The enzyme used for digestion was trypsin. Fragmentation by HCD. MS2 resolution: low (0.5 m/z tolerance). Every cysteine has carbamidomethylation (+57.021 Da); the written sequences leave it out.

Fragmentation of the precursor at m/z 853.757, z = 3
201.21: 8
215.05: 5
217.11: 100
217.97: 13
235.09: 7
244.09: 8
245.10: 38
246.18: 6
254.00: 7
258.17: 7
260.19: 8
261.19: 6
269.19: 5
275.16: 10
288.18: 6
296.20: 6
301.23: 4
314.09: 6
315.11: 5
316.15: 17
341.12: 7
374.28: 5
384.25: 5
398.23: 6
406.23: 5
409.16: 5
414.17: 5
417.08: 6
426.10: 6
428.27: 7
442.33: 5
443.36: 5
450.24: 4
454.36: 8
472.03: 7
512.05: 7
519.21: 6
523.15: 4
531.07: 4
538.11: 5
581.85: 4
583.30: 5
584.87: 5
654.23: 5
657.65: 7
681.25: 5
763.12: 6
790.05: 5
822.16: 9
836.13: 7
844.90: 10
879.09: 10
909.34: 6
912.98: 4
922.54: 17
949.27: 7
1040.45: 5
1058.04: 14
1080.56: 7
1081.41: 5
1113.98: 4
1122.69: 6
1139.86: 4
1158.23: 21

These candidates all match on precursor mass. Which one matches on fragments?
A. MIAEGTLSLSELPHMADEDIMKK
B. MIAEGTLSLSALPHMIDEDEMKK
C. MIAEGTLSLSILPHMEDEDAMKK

MIAEGTLSLSELPHMADEDIMKK, option A. b and y ions matched to peaks: 16 for A, 10 for B and 12 for C.

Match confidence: near certain
Peak identities:
217.11 a2
245.10 b2
258.17 y2-NH3
260.19 y4 2+
275.16 y2
288.18 a3
316.15 b3
406.23 y3
519.21 y4
822.16 y14 2+
879.09 y15 2+
922.54 y16 2+
1058.04 y19 2+
1080.56 y9
1081.41 y9 isotope
1122.69 y20 2+
1158.23 y21 2+